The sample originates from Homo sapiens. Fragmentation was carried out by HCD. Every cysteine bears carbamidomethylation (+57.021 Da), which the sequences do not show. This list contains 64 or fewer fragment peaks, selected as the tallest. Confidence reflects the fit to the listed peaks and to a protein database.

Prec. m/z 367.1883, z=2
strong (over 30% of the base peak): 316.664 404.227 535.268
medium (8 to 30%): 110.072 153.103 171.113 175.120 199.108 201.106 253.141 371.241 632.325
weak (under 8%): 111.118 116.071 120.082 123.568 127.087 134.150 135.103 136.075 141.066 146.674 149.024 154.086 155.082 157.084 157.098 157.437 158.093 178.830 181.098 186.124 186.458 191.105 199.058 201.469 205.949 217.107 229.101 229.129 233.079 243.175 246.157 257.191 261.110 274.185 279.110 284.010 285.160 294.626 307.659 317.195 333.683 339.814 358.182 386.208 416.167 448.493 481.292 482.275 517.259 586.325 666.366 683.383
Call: TPMSAAR
Probability correct: 0.99
Share of listed intensity explained: 71% | Protein's organism: Homo sapiens | Observed mass: 732.362 Da | Order not shown by the fragments: none
Identified fragments:
* 158.093 = y(1)-NH3
* 171.113 = a(2)
* 175.120 = y(1)
* 181.098 = b(2)-H2O
* 199.108 = b(2)
* 201.106 = internal PM-CO
* 229.101 = internal PM
* 229.129 = y(2)-NH3
* 246.157 = y(2)
* 307.659 = y(6)-H2O++
* 316.664 = y(6)++
* 317.195 = y(3)
* 358.182 = precursor-H2O++
* 404.227 = y(4)
* 517.259 = y(5)-H2O
* 535.268 = y(5)
* 632.325 = y(6)